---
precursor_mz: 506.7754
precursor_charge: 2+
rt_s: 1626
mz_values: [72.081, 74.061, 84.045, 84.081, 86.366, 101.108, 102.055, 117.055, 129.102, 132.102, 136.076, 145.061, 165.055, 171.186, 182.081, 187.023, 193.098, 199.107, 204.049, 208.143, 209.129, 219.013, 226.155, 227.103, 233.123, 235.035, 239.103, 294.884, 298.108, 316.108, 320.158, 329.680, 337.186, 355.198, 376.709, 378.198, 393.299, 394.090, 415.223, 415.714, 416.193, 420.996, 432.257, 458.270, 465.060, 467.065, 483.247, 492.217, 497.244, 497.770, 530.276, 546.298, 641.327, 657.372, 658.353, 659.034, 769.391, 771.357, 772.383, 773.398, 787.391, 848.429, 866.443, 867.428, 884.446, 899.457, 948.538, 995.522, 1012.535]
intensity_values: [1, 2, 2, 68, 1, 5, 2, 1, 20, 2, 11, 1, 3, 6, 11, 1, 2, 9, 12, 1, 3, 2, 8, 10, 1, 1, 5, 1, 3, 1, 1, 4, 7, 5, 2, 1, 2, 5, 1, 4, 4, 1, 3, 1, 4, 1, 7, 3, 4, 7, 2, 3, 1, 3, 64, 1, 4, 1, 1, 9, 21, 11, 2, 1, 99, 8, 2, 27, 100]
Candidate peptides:
1) KPEPERSGL, confident
Chemical formula: C43H73N13O15 | Calculated mass: 1011.5349 Da | Precursor mass error: +1.3 ppm | Bond coverage: 5 of 8 | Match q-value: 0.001 | Source protein: Pre-mRNA-processing factor 40 homolog B (PRPF40B, Q6NWY9) | Position in protein: 263-271 | Organism: Homo sapiens | Order taken from the database: P4-E5, R6-G8
Labelled peaks:
84.045 → imm E-H2O
84.081 → imm K-NH3
101.108 → a1
102.055 → imm E
132.102 → y1
208.143 → b2-H2O
209.129 → b2-NH3
226.155 → b2
329.680 → y6^2
337.186 → b3-H2O
355.198 → b3
432.257 → y4
497.770 → precursor-H2O^2
641.327 → y6-NH3
658.353 → y6
769.391 → y7-H2O
787.391 → y7
866.443 → y8-H2O
867.428 → y8-NH3
884.446 → y8

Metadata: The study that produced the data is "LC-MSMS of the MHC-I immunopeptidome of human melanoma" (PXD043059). Sample origin: Homo sapiens. Sample conditions: extract: MHC class I immunoprecipitated peptides. A protease was not used on the sample before the peptides were measured. Measured on orbitrap.